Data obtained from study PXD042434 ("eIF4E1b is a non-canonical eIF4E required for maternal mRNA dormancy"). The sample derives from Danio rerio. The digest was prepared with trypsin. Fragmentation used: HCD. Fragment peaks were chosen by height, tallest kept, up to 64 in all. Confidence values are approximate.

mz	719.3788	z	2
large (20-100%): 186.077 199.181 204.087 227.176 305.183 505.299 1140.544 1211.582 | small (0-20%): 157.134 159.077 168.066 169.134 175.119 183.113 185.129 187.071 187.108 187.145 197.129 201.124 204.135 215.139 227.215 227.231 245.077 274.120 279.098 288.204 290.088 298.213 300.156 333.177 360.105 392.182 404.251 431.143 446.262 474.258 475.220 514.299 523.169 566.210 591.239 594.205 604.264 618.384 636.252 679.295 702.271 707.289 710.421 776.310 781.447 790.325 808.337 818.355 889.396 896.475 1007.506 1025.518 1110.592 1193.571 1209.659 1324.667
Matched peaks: 157.134 (internal-LA-28); 159.077 (internal-TG); 183.113 (internal-TV-18); 185.129 (internal-LA); 187.071 (internal-AD); 187.108 (y2-17); 187.145 (internal-LT-28); 197.129 (internal-LT-18); 199.181 (a2); 201.124 (internal-TV); 204.135 (y2); 215.139 (internal-LT); 227.176 (b2); 245.077 (internal-DE); 279.098 (internal-DY); 298.213 (b3); 300.156 (internal-LAD); 305.183 (y3); 360.105 (internal-DED); 392.182 (internal-DYL); 404.251 (y4); 431.143 (internal-ADED); 505.299 (y5); 523.169 (internal-DEDY); 618.384 (y6); 781.447 (y7); 896.475 (y8); 1007.506 (y9-18); 1025.518 (y9); 1140.544 (y10); 1193.571 (y11-18); 1211.582 (y11); 1324.667 (y12)
Putative peptide: LLADEDYLTVTGK, secure, 99%
Modifications: none
Chemical formula: C64H104N14O23
Intensity explained: 73%
Bond coverage: 11 of 12
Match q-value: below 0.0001
Taxon: Danio rerio
Residues the ladder does not order: G12-K13